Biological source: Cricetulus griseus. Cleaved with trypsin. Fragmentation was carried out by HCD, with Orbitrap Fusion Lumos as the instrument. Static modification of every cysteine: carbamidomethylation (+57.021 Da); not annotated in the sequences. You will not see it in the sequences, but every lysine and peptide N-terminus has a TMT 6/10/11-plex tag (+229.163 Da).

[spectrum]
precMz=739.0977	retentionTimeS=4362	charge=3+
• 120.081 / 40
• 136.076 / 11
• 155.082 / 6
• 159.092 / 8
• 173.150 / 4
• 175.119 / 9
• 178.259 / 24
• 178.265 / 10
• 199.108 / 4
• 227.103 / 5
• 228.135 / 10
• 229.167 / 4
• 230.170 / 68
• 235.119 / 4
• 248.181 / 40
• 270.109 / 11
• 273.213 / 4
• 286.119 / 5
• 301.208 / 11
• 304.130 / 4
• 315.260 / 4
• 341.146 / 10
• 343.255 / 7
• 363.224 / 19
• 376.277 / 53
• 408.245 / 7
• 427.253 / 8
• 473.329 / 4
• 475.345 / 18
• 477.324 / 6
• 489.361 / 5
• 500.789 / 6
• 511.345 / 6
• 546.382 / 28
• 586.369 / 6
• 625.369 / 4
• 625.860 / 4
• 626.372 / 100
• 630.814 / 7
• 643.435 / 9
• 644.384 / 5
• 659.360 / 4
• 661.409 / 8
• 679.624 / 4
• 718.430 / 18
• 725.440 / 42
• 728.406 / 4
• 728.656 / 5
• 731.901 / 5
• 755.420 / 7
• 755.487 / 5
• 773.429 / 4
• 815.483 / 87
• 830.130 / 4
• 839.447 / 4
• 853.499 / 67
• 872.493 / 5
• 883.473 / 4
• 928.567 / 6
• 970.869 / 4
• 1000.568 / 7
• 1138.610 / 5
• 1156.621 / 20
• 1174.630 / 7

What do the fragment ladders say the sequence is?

For the precursor at m/z 739.0977 in charge state 3+, the neutral mass is 2214.271 Da.

Starting from water plus a proton (19.018), the y series reads from the C-terminus:
y1 376.277: +357.259 = K(+229.16)
y2 475.345: +99.068 = V
y3 546.382: +71.037 = A
y4 661.409: +115.027 = D
y5 718.430: +57.021 = G
y6 815.483: +97.053 = P
y7 928.567: +113.084 = L/I
End of the y ladder to MH+: 1286.71 = an unread stretch

Starting from a proton (1.007), the b series reads from the N-terminus:
b1 301.208: +300.201 = A with the terminal +229.16
b3 511.345: +210.137 = a gap that fits L/I + P (order open)
b4 626.372: +115.027 = D
b5 725.440: +99.068 = V
b6 853.499: +128.059 = Q
b7 1000.568: +147.069 = F
b9 1174.630: +174.062 = a mass that would fit S + S

Across the two ladders, b 1174.630 to the complement of y 928.567: 113.09 = L/I

The steps fix A(210.137 Da)DVQF(174.062 Da)LLPGDAVK, where a mass stands for residues that they leave open. Each L may be isoleucine.

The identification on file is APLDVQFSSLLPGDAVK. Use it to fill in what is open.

The gap of 210.137 is PL, calculated 210.137.
The gap of 174.062 is SS, calculated 174.064.
The whole peptide comes to 2214.267 Da, against 2214.271 measured.

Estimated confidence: 99%
Peak annotations:
y1 376.277
y2 475.345
y3 546.382
y4 661.409
y5 718.430
y6 815.483
y6^2+ 408.245
y7 928.567
b1 301.208
b3 511.345
b4 626.372
b5 725.440
b6 853.499
b7 1000.568
b9 1174.630
y4-17 644.384
b9-18 1156.621
a1 273.213
int(PG) 155.082
int(VQ) 228.135
int(PGD) 270.109
int(PGDA) 341.146
immonium F 120.081
intact tag 230.170